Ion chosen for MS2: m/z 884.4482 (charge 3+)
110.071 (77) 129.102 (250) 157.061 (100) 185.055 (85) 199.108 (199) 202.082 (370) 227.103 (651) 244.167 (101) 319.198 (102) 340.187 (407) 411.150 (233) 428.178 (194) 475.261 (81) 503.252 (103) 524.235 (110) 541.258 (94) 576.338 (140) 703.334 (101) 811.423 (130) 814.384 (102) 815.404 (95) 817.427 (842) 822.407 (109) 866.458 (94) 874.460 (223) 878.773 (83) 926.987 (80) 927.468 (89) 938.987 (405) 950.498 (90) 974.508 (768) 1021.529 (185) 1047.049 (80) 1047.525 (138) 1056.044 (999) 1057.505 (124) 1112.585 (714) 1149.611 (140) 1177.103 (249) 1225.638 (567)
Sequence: SNPELYAEIEEQVKAKMDEKTAK (99%)
PTMs: none
Calculated monoisotopic mass: 2650.3160 Da
Error: +2.6 ppm
Precursor neutral mass: 2650.323 Da
Peak identities: y18++ at 1056.044; y21+++ at 817.427; y17++ at 974.508; y19++ at 1112.585; internal PE at 227.103; y21++ at 1225.638; internal PEL at 340.187; y16++ at 938.987; b2+ at 202.082; y1-H2O+ at 129.102; y20++ at 1177.103; b4-NH3+ at 411.150; y15++ at 874.460; internal PE-CO at 199.108; b4+ at 428.178; y9+ at 1021.529; y10+ at 1149.611; y5+ at 576.338; y18-NH3++ at 1047.525; b5-NH3+ at 524.235; y7+ at 822.407; internal PELY at 503.252; y3+ at 319.198; internal PELYAE at 703.334; b5+ at 541.258; y8+ at 950.498; b2-NH3+ at 185.055; prec-NH3+++ at 878.773; y18-H2O++ at 1047.049

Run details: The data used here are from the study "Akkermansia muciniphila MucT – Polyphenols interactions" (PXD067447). The sample is from Akkermansia muciniphila ATCC BAA-835. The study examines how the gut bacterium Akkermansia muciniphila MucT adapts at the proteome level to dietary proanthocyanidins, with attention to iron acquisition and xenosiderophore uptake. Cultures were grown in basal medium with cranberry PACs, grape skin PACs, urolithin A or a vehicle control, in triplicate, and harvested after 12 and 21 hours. Recorded for this sample: strain: MucT (ATCC BAA-835); material: cells; medium: basal medium; treatment: vehicle control; time: 21 h. The proteins had been digested by trypsin. The instrument was Orbitrap Exploris 480, and the fragmentation method was HCD.